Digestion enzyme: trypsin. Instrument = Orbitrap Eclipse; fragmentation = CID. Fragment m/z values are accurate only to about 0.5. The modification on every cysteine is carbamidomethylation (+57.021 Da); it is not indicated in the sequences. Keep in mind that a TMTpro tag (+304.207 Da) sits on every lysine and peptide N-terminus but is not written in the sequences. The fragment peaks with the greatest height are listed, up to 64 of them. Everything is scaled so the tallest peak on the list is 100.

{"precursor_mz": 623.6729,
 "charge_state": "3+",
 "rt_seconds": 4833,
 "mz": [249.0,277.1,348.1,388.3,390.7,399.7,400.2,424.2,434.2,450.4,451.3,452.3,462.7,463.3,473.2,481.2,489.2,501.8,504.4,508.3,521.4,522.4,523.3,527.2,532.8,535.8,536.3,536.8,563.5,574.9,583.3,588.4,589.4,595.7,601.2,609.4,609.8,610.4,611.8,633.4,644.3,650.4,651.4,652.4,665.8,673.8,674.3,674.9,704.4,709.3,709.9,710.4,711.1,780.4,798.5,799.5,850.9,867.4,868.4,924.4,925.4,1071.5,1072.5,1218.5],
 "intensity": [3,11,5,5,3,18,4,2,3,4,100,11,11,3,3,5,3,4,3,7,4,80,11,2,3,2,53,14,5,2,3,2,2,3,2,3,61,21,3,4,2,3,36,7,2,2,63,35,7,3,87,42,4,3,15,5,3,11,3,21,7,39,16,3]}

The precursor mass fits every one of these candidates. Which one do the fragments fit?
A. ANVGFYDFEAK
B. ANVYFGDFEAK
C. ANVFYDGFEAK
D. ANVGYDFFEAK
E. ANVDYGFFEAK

Option E: ANVDYGFFEAK. Counting the matched b and y ions gives 9 for A, 8 for B, 8 for C, 11 for D and 14 for E.

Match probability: 99%
Assignments: y4^2+ (399.7), y1 (451.3), y1 isotope (452.3), b6^2+ (462.7), y6^2+ (501.8), y2-18 (504.4), y2 (522.4), y2 isotope (523.3), b7^2+ (536.3), y7^2+ (583.3), b3 (589.4), b8^2+ (609.8), y3-18 (633.4), y3 (651.4), y3 isotope (652.4), b9^2+ (674.3), b4 (704.4), b10^2+ (709.9), y4 (798.5), y4 isotope (799.5), b5 (867.4), b5 isotope (868.4), b6 (924.4), b6 isotope (925.4), b7 (1071.5), b7 isotope (1072.5), b8 (1218.5)